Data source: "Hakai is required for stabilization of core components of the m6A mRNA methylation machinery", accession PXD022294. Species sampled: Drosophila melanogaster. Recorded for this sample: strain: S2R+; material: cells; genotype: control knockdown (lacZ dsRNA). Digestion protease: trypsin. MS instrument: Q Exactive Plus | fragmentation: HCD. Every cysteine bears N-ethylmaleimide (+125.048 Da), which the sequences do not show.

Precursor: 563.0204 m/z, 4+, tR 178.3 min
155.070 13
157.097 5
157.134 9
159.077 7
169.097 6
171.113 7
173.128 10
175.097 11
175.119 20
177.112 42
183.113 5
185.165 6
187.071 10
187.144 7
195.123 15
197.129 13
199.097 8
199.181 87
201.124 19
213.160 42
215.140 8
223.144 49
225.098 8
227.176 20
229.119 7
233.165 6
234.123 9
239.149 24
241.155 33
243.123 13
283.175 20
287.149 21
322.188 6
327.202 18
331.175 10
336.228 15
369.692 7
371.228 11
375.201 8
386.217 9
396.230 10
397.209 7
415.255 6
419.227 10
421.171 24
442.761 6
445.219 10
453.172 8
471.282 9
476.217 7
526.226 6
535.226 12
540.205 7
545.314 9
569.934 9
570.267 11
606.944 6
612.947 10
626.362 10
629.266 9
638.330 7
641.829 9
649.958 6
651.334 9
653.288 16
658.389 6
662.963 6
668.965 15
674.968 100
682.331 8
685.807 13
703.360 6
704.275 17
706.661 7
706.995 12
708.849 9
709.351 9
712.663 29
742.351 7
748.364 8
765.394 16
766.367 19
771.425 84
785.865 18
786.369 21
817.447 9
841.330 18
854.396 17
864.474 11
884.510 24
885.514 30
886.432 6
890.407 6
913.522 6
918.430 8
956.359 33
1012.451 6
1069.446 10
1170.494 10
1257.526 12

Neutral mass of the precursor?
2248.052 Da; that is (m/z − 1.00728) times 4.

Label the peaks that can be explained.
y3 (476.217) | y4 (704.275) | y5 (841.330) | y5^2+ (421.171) | y6 (956.359) | y7 (1069.446) | y7^2+ (535.226) | y8 (1170.494) | y9 (1257.526) | y9^2+ (629.266) | y10^2+ (685.807) | y11^2+ (742.351) | y12^2+ (785.865) | y13^2+ (854.396) | y13^3+ (569.934) | y14^3+ (612.947) | y16^3+ (674.968) | y17^3+ (712.663) | b2 (227.176) | b7 (766.367) | y7-H2O^2+ (526.226) | b7-H2O (748.364) | a2 (199.181) | int(LLST) (415.255) | int(GEEH) (453.172) | y13^3+ isotope (570.267) | y12^2+ isotope (786.369)

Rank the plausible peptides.
IIGEEHSLLSTLDHCCTK (confidence 0.99)

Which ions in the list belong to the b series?
b2 and b7.

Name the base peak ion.
m/z: 674.968 | Ion: y16^3+ | Description: the last 16 residues (GEEHSLLSTLDHCCTK), charge 3+

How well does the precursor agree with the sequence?
We calculate m/z 563.0199, so the error is +0.9 ppm.

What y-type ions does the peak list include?
y3, y4, y5, y6, y7, y8, y9, y10, y11, y12, y13, y14, y16 and y17.